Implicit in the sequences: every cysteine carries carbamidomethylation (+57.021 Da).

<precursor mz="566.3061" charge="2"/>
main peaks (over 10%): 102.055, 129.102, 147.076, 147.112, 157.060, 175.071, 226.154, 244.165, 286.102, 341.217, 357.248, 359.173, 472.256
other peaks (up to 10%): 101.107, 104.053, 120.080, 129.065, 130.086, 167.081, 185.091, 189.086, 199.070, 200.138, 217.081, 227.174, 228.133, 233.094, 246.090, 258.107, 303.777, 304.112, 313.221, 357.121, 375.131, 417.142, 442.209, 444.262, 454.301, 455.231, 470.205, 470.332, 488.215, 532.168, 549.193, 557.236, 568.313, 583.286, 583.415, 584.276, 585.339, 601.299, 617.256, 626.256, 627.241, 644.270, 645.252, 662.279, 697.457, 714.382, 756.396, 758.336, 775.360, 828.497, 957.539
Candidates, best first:
  SSEMNILIPK 0.99
Mods: none
Precursor mass error: -2.6 ppm
Share of listed intensity explained: 86%
Ions assigned:
101.107 K immonium
102.055 E immonium
104.053 M immonium
129.102 y1-H2O
130.086 y1-NH3
147.076 a2
147.112 y1
157.060 b2-H2O
175.071 b2
189.086 internal-SE-CO
199.070 internal-SE-H2O
200.138 internal-NI-CO
217.081 internal-SE
226.154 y2-H2O
227.174 internal-IL
228.133 internal-NI
244.165 y2
246.090 internal-MN
286.102 b3-H2O
304.112 b3
341.217 internal-NIL
357.121 internal-EMN-H2O
357.248 y3
359.173 internal-MNI
375.131 internal-EMN
417.142 b4-H2O
454.301 internal-NILI
470.332 y4
472.256 internal-MNIL
488.215 internal-EMNI
532.168 b5-NH3
549.193 b5
583.415 y5
644.270 b6-H2O
645.252 b6-NH3
662.279 b6
697.457 y6
758.336 b7-NH3
775.360 b7
828.497 y7
957.539 y8

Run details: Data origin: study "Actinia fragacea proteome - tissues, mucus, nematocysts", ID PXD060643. The sample analysed here came from Actinia fragacea. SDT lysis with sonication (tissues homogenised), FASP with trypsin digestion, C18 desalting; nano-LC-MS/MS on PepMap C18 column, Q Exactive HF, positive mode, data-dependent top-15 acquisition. Sample details: extract: SDT buffer protein extract, trypsin digest. The digestion used trypsin. The measurements used Q Exactive HF as the mass spectrometer and HCD for fragmentation.